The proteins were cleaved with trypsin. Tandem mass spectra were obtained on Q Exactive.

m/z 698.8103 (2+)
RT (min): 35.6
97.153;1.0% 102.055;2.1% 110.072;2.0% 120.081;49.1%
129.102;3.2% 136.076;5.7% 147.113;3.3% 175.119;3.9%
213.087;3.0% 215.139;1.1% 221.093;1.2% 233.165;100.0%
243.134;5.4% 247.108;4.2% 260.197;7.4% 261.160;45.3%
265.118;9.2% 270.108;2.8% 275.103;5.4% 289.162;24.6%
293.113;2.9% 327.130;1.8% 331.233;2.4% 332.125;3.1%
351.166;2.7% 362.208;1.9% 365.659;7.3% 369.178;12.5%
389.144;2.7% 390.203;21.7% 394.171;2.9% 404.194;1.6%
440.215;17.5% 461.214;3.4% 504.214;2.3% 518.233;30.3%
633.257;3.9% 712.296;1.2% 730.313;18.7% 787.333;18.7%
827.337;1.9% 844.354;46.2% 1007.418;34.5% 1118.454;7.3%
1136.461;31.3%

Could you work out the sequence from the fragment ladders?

The precursor has m/z 698.8103 and charge 2+, which gives a neutral mass of 1395.606 Da.

The y series goes from the C-terminus, and its starting value is water plus a proton (19.018):
y1 175.119: +156.101 = R
y? 289.162: +114.043 = tentatively N, or G + G
y? 404.194: +115.032 = D
y? 461.214: +57.020 = G
y? 518.233: +57.019 = G
y? 633.257: +115.024 = D
y? 730.313: +97.056 = P
y? 787.333: +57.020 = G
y? 844.354: +57.021 = G
y? 1007.418: +163.064 = Y
y? 1136.461: +129.043 = E
From the final y ion to the full peptide (MH+): 260.15 = a gap consistent with F + L/I

b series read N-terminus first; origin at a proton (1.007):
b2 261.160: +260.153 = a gap consistent with F + L/I
b3 390.203: +129.043 = E

That gives [gap 260.153]EYGGPDGGD[gap 114.043]R; these steps do not settle the rest.

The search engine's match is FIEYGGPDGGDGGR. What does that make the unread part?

Gap 260.153 -> FI (260.152)
Gap 114.043 -> GG (114.043)
Its calculated mass is 1395.606 Da, and the precursor gives 1395.606.

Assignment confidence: 99%
Ion assignments: y1 175.119, y3 289.162, y4 404.194, y5 461.214, y6 518.233, y7 633.257, y8 730.313, y8^2+ 365.659, y9 787.333, y9^2+ 394.171, y10 844.354, y11 1007.418, y11^2+ 504.214, y12 1136.461, b2 261.160, b3 390.203, y8-H2O 712.296, y10-NH3 827.337, y12-H2O 1118.454, a2 233.165, a3 362.208, int PD 213.087, int IE-CO 215.139, int YG 221.093, int IE 243.134, int EY-CO 265.118, int GPD 270.108, int EY-H2O 275.103, int EY 293.113, int GGPD 327.130, Imm-E 102.055, Imm-F 120.081, Imm-Y 136.076